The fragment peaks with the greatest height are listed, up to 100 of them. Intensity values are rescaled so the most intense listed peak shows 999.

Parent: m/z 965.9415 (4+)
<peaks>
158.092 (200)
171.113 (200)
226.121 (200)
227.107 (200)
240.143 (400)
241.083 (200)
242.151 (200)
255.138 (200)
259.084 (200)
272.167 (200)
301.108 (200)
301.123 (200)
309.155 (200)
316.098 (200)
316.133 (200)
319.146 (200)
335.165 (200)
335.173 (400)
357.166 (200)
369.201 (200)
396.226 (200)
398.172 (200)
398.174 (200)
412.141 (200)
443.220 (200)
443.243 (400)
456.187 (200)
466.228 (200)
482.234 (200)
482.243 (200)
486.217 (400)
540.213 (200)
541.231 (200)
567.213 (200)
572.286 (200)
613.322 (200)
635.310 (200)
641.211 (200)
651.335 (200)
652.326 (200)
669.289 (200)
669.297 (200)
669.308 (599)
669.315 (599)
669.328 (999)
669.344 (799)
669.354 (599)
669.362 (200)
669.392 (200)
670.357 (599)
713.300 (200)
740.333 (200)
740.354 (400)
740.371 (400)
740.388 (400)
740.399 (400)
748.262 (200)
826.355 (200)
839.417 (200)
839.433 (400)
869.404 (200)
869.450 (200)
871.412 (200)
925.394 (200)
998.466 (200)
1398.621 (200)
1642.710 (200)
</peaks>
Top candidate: AVAEDPQQQPADDGEQLLQGQDEAAEEEEAPEGNPR
Confidence: fairly high, 90%
Mods: none
Theoretical neutral mass: 3859.6893 Da
Error: +12.3 ppm
Matched intensity: 25%
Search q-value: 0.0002
From protein: NADAR domain-containing protein (CHLRE_06g286850v5, A0A2K3DQ59)
Location: 200-235
Measured neutral mass: 3859.737 Da
Interpreted peaks: {"y6": 669.328, "y6(2+)": 335.173, "y4": 443.243, "b5": 486.217, "y7": 740.371, "y1-17": 158.092, "b2": 171.113, "b3": 242.151, "y2": 272.167, "int PQQQ": 482.234, "y5": 572.286, "y8": 869.404, "y9": 998.466, "y13": 1398.621, "y15": 1642.710}

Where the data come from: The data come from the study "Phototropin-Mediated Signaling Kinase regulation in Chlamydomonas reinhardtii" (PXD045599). Species of origin: Chlamydomonas reinhardtii. The proteins had been digested by trypsin. Data were collected on TripleTOF 5600.